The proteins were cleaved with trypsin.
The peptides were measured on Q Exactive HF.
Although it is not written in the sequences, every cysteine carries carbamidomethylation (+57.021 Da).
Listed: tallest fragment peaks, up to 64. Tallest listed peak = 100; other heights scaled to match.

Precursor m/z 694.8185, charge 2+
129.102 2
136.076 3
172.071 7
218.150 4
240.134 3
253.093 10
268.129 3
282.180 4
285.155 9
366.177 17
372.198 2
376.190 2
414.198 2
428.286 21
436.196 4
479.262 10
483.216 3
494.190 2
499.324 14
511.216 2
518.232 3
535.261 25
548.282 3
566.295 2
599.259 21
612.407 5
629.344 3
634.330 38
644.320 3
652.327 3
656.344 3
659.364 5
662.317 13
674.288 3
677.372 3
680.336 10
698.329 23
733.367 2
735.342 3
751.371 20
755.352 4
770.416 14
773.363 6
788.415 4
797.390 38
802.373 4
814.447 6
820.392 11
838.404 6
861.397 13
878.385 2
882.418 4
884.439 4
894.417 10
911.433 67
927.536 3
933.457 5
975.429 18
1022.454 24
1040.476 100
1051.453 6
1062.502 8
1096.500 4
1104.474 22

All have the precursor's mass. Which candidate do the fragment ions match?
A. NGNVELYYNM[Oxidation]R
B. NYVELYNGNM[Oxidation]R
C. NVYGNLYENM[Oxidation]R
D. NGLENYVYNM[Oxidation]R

NGLENYVYNM[Oxidation]R, option D.

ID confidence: almost certain
Identified fragments: y(8)-CH4SO at 1040.476; y(7)-CH4SO at 911.433; y(6)-CH4SO at 797.390; y(5)-CH4SO at 634.330; y(4)-CH4SO at 535.261; y(5) at 698.329; y(8) at 1104.474; y(4) at 599.259; y(7) at 975.429; y(6) at 861.397; b(3) at 285.155; b(2) at 172.071; y(3) at 436.196; Y immonium at 136.076; b(3)-NH3 at 268.129; b(4) at 414.198; y(3)-CH4SO at 372.198; b(5)-NH3 at 511.216